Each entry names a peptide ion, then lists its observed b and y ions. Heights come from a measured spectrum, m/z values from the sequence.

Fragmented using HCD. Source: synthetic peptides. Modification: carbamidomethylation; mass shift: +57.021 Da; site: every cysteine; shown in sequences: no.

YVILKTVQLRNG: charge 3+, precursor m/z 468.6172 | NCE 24
263.139 = 18 <b2>
346.183 = 3 <y3>
458.272 = 15 <y8++>
459.267 = 7 <y4>
514.814 = 18 <y9++>
571.356 = 100 <y10++>
587.326 = 4 <y5>
620.890 = 18 <y11++>
686.394 = 3 <y6>
787.442 = 8 <y7>
915.537 = 4 <y8>

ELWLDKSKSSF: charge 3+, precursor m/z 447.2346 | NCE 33
166.086 = 100 <y1>
253.118 = 30 <y2>
340.150 = 7 <y3>
342.190 = 38 <y6++>
399.703 = 59 <y7++>
429.213 = 2 <b3>
456.245 = 99 <y8++>
468.245 = 24 <y4>
549.285 = 57 <y9++>
555.277 = 84 <y5>
605.827 = 3 <y10++>
683.372 = 48 <y6>
798.399 = 78 <y7>
911.483 = 22 <y8>

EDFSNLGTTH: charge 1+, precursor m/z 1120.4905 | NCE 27
156.077 = 47 <y1>
257.124 = 31 <y2>
358.172 = 32 <y3>
392.145 = 7 <b3>
415.194 = 100 <y4>
528.278 = 45 <y5>
593.220 = 9 <b5>
642.321 = 23 <y6>
706.304 = 31 <b6>
729.353 = 24 <y7>
763.326 = 9 <b7>
864.373 = 11 <b8>
876.421 = 56 <y8>
965.421 = 6 <b9>
991.448 = 5 <y9>

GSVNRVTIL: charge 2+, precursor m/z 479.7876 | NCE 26
132.102 = 46 <y1>
145.061 = 5 <b2>
244.129 = 1 <b3>
245.186 = 32 <y2>
307.174 = 1 <b6++>
346.234 = 3 <y3>
357.698 = 20 <b7++>
407.761 = 5 <y7++>
414.240 = 11 <b8++>
445.302 = 1 <y4>
451.277 = 1 <y8++>
514.273 = 14 <b5>
601.403 = 5 <y5>
613.342 = 24 <b6>
714.389 = 100 <b7>
814.515 = 14 <y7>
827.473 = 78 <b8>

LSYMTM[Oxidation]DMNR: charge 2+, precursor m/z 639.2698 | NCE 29
175.119 = 8 <y1>
201.123 = 20 <b2>
289.162 = 5 <y2>
341.636 = 1 <y5++>
364.187 = 16 <b3>
392.160 = 12 <y6++>
420.202 = 14 <y3>
457.680 = 10 <y7++>
535.229 = 18 <y4>
539.212 = 12 <y8++>
682.265 = 26 <y5>
783.312 = 100 <y6>
914.353 = 63 <y7>
1077.416 = 34 <y8>
1164.448 = 23 <y9>

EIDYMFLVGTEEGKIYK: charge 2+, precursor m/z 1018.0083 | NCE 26
147.113 = 3 <y1>
243.134 = 2 <b2>
310.176 = 12 <y2>
358.161 = 13 <b3>
423.260 = 4 <y3>
521.224 = 14 <b4>
608.377 = 4 <y5>
652.265 = 15 <b5>
737.419 = 3 <y6>
757.900 = 4 <y13++>
799.333 = 25 <b6>
839.431 = 12 <y14++>
866.462 = 9 <y7>
896.945 = 18 <y15++>
912.417 = 16 <b7>
967.509 = 14 <y8>
1011.486 = 16 <b8>
1024.531 = 100 <y9>
1123.599 = 49 <y10>
1236.683 = 28 <y11>
1383.752 = 27 <y12>
1514.792 = 9 <y13>